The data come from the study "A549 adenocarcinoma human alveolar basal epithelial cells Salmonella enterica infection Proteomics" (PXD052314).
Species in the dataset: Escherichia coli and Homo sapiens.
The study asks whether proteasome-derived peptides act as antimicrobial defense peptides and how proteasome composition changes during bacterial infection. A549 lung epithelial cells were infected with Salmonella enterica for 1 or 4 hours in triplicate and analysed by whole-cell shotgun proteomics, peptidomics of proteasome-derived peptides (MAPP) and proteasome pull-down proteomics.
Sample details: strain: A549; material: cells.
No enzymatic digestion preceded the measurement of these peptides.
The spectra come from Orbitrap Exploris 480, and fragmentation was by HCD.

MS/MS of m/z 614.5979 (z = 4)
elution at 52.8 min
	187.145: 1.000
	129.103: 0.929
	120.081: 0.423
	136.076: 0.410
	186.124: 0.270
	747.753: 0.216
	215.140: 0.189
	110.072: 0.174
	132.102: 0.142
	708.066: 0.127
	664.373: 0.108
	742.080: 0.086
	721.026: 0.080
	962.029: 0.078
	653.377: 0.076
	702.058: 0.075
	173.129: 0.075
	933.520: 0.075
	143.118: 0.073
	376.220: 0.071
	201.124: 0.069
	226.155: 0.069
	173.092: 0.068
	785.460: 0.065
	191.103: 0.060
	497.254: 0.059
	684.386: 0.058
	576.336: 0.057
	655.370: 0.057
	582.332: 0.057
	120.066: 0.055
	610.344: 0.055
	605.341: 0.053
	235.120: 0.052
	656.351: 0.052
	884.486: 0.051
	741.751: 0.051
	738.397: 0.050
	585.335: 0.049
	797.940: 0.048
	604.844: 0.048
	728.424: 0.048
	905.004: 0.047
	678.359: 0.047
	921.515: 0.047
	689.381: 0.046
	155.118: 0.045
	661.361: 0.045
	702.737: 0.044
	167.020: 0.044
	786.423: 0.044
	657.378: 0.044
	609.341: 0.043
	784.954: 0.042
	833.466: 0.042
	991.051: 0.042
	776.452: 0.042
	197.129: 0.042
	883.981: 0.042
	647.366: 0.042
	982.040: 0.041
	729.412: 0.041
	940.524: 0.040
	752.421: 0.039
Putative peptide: TLDGVKSWLKPRLGQEATVGKAT (firm)
PTMs: none; Bond coverage: 13 of 22; Protein: ATP-citrate synthase (ACLY, P53396); Protein positions: 77-99; Protein's organism: Homo sapiens; Precursor neutral mass: 2454.362 Da; Residues the ladder does not order: T1-L2, D3-V5, S7-W8, P11-G14, Q15-E16, G20-K21
Interpreted peaks: 120.07 = y1; 173.09 = y2-H2O; 187.15 = a2; 191.10 = y2; 197.13 = b2-H2O; 215.14 = b2; 376.22 = y4; 576.34 = y6; 604.84 = b11-NH3^2; 605.34 = b11-NH3^2+i; 610.34 = parent-NH3^4; 647.37 = y7; 655.37 = y13-H2O^2; 657.38 = y18^3; 664.37 = y13^2; 728.42 = y14^2; 747.75 = y21^3; 776.45 = b14^2; 784.95 = y15^2; 785.46 = y15^2+i; 905.00 = b16^2; 921.52 = y17^2; 940.52 = b17^2; 982.04 = b18-H2O^2; 991.05 = b18^2